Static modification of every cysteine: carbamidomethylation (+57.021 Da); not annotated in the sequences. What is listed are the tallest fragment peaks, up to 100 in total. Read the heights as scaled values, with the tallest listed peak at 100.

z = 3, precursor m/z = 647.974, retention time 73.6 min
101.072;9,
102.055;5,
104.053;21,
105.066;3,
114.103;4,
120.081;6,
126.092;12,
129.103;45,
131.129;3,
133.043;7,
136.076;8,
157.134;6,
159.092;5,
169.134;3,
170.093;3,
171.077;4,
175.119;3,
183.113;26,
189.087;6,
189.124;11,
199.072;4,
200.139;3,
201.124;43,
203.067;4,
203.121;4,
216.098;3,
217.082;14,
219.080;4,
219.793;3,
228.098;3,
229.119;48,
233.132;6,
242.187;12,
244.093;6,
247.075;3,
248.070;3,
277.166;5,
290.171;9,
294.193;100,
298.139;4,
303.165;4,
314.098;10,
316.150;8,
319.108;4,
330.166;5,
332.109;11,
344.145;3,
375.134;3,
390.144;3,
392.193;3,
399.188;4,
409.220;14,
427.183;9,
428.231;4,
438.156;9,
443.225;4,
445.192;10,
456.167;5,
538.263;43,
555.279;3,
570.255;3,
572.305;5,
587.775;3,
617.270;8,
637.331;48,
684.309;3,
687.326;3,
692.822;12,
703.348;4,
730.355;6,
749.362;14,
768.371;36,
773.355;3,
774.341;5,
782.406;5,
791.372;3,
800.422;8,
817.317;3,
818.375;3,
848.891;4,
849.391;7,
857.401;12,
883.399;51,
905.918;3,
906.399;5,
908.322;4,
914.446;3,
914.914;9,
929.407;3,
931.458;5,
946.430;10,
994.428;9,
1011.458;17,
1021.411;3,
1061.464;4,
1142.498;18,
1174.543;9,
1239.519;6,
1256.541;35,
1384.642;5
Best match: no peptide assigned

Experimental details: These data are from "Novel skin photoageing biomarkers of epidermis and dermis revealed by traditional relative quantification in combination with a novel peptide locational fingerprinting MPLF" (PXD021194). The sample was taken from Homo sapiens. Experimental condition: material: skin epidermis. Proteins were cut into peptides with trypsin. Spectra from Q Exactive, fragmentation method HCD.